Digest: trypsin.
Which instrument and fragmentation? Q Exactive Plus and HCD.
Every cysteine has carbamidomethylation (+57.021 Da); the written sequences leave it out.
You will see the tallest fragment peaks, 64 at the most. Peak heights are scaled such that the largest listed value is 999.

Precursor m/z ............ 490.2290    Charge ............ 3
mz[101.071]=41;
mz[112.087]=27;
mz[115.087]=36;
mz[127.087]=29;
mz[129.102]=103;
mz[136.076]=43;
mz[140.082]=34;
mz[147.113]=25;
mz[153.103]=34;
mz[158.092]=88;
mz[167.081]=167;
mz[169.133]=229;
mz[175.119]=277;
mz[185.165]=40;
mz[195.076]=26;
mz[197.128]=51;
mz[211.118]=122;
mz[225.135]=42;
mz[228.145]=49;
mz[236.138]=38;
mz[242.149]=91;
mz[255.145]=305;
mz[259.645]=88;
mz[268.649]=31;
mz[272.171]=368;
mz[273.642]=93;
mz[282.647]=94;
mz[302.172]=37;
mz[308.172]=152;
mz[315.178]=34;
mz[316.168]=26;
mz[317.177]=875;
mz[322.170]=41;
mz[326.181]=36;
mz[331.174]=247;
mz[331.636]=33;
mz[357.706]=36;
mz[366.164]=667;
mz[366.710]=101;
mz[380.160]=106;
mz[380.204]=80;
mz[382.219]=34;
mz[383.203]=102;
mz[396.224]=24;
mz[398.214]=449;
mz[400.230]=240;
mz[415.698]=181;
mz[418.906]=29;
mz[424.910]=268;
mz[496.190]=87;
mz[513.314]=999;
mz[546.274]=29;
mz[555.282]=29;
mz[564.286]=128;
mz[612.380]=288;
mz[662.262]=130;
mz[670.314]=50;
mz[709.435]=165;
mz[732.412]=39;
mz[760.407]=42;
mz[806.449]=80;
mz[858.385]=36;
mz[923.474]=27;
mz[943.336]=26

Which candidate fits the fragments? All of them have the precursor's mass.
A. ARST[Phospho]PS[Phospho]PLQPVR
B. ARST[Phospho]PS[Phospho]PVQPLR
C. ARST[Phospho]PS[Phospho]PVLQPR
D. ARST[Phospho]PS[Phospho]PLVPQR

Select C (ARST[Phospho]PS[Phospho]PVLQPR).

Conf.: 85%
Lower-ranked matches: ARS[Phospho]TPS[Phospho]PVLQPR, probability 15%
Fragment annotation (top candidate): [(175.12, "y1"), (272.17, "y2"), (400.23, "y3"), (513.31, "y4"), (612.38, "y5"), (709.44, "y6"), (228.15, "b2"), (315.18, "b3"), (158.09, "b3²⁺"), (496.19, "b4"), (255.15, "y2-NH3"), (382.22, "y3-H2O"), (383.20, "y3-NH3"), (211.12, "b2-NH3"), (398.21, "b4-H3PO4"), (662.26, "b6-H3PO4"), (331.64, "b6-H3PO4²⁺"), (380.16, "b7-H3PO4²⁺"), (858.39, "b8-H3PO4"), (169.13, "int. PV-CO"), (197.13, "int. PV"), (242.15, "int. LQ"), (101.07, "immonium Q"), (112.09, "immonium R-NH3")]